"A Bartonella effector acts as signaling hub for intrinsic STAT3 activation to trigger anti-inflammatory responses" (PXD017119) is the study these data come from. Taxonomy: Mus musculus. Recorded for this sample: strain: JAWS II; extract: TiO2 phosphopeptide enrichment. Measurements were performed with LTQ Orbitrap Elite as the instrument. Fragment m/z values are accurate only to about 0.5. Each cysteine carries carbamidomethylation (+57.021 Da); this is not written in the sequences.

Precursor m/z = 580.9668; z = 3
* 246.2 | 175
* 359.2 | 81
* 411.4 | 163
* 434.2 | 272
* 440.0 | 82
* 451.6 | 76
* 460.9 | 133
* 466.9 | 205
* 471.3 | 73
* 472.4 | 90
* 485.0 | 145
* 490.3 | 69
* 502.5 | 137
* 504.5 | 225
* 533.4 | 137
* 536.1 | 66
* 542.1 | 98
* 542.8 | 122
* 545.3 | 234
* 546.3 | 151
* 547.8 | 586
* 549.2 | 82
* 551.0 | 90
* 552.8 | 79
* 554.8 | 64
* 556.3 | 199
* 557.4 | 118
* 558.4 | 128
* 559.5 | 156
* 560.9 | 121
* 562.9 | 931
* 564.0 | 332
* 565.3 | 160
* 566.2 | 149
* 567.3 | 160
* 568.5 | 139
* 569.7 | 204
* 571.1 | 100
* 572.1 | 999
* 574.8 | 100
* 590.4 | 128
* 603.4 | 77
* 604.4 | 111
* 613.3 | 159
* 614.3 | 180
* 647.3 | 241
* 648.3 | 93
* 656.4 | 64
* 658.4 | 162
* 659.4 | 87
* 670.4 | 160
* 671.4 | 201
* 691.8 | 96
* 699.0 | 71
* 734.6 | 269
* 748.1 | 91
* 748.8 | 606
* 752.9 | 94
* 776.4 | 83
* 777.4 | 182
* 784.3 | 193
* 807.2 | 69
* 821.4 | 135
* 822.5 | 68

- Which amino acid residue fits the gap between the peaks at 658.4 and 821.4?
  The gap amounts to 163.0; the matching residue is tyrosine (Y) at residue mass 163.1.

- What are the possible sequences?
  RFAAVLYGESGCALAR
Conf.: confident
Also possible: none

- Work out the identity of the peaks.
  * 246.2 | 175 [y2]
* 359.2 | 81 [y3]
* 411.4 | 163 [b7²⁺]
* 434.2 | 272 [?]
* 440.0 | 82 [b8²⁺]
* 451.6 | 76 [?]
* 460.9 | 133 [y9²⁺]
* 466.9 | 205 [?]
* 471.3 | 73 [?]
* 472.4 | 90 [?]
* 485.0 | 145 [?]
* 490.3 | 69 [?]
* 502.5 | 137 [?]
* 504.5 | 225 [b9²⁺]
* 533.4 | 137 [?]
* 536.1 | 66 [?]
* 542.1 | 98 [?]
* 542.8 | 122 [?]
* 545.3 | 234 [b5]
* 546.3 | 151 [?]
* 547.8 | 586 [b10²⁺]
* 549.2 | 82 [?]
* 551.0 | 90 [?]
* 552.8 | 79 [?]
* 554.8 | 64 [?]
* 556.3 | 199 [?]
* 557.4 | 118 [?]
* 558.4 | 128 [?]
* 559.5 | 156 [?]
* 560.9 | 121 [?]
* 562.9 | 931 [?]
* 564.0 | 332 [?]
* 565.3 | 160 [?]
* 566.2 | 149 [?]
* 567.3 | 160 [?]
* 568.5 | 139 [?]
* 569.7 | 204 [?]
* 571.1 | 100 [?]
* 572.1 | 999 [?]
* 574.8 | 100 [?]
* 590.4 | 128 [y5]
* 603.4 | 77 [?]
* 604.4 | 111 [?]
* 613.3 | 159 [?]
* 614.3 | 180 [?]
* 647.3 | 241 [y6]
* 648.3 | 93 [y6 M+1]
* 656.4 | 64 [b12²⁺]
* 658.4 | 162 [b6]
* 659.4 | 87 [b6 M+1]
* 670.4 | 160 [?]
* 671.4 | 201 [?]
* 691.8 | 96 [b13²⁺]
* 699.0 | 71 [?]
* 734.6 | 269 [?]
* 748.1 | 91 [?]
* 748.8 | 606 [b14²⁺]
* 752.9 | 94 [?]
* 776.4 | 83 [?]
* 777.4 | 182 [?]
* 784.3 | 193 [?]
* 807.2 | 69 [?]
* 821.4 | 135 [b7]
* 822.5 | 68 [b7 M+1]

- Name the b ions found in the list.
  b5, b6, b7, b8, b9, b10, b12, b13 and b14.

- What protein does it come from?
  Docking protein 2 (Dok2, O70469), residues 28 to 43.